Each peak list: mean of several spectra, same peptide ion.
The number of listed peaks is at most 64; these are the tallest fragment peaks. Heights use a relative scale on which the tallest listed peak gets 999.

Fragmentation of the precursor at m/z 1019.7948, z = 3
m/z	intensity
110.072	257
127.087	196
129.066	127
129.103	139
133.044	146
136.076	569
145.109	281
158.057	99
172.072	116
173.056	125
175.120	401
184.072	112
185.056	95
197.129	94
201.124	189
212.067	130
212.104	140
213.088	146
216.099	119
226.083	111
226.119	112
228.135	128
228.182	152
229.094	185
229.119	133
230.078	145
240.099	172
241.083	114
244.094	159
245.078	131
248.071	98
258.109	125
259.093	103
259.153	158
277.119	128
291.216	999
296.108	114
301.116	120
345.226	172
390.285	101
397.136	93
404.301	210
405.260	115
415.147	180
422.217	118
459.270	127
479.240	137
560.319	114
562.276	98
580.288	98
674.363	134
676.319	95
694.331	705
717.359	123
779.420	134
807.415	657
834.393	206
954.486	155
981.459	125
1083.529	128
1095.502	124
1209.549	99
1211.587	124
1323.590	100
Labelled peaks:
- 175.12: y1
- 345.23: y3
- 459.27: y4
- 560.32: y5
- 674.36: y6
- 834.39: y7
- 981.46: y8
- 1095.50: y9
- 1209.55: y10
- 1323.59: y11
- 259.15: b1
- 422.22: b2
- 479.24: b3
- 580.29: b4
- 694.33: b5
- 807.42: b6
- 954.49: b7
- 1083.53: b8
- 1211.59: b9
- 562.28: b4-H2O
- 676.32: b5-H2O
- 779.42: a6
- 172.07: int(NG)
- 201.12: int(LS)
- 216.10: int(TN)
- 228.14: int(NL)
- 229.09: int(NN)
- 240.10: int(EQ-H2O)
- 248.07: int(SC(cam))
- 258.11: int(EQ)
- 277.12: int(FE)
- 133.04: imm. C(cam)
- 136.08: imm. Y
- 145.11: whole tag
Peptide candidates: {"(itraq4)-NYGTNLFEQLSC(cam)YNNNFC(cam)NTNGIR": "secure"}
Modified residues: an iTRAQ 4-plex tag on the N-terminus, carbamidomethylation on C12 and carbamidomethylation on C18; Monoisotopic mass: 3056.3627 Da; Matched intensity: 57%; Cleavages seen: 19 of 23; Order taken from the database: L10-Y13, G22-I23

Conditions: The analysed material came from Plasmodium falciparum. Fragmentation | HCD.